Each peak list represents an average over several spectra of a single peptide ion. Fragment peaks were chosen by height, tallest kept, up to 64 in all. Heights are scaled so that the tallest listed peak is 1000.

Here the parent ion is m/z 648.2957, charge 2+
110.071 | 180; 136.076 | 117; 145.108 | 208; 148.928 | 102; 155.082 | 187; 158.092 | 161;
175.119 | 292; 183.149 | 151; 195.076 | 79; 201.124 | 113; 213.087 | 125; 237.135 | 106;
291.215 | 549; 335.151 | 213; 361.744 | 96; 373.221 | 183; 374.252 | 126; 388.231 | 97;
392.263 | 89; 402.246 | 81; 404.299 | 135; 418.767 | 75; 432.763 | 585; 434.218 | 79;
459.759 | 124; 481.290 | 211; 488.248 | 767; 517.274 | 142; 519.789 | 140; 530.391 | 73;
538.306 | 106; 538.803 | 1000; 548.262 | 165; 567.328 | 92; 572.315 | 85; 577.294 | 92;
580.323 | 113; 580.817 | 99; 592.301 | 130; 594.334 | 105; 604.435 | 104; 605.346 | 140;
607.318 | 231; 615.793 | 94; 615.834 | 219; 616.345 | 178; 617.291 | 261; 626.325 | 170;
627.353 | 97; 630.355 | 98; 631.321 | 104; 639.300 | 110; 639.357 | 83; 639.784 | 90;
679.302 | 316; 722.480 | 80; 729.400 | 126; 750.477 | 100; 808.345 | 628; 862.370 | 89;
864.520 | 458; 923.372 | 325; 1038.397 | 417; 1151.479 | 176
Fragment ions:
145.108	tag ion
158.092	y1-NH3
175.119	y1
373.221	b2
434.218	y3
488.248	b3
548.262	y4
617.291	b4
639.784	precursor-NH3++
679.302	y5
808.345	y6
862.370	b6
923.372	y7
1038.397	y8
Suggested sequence: [+144.1021]-IDDEMNC[+57.0215]VR
Certainty: almost certain, 99%
Molecular formula: C48[13C]3H86N15[15N]O19S2
Monoisotopic mass: 1294.5768 Da
Explained intensity: 32%
Backbone bonds with an ion: 7 of 8
Order taken from the database: C7-V8

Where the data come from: The sample material stems from Plasmodium falciparum. Ion dissociation was performed by HCD.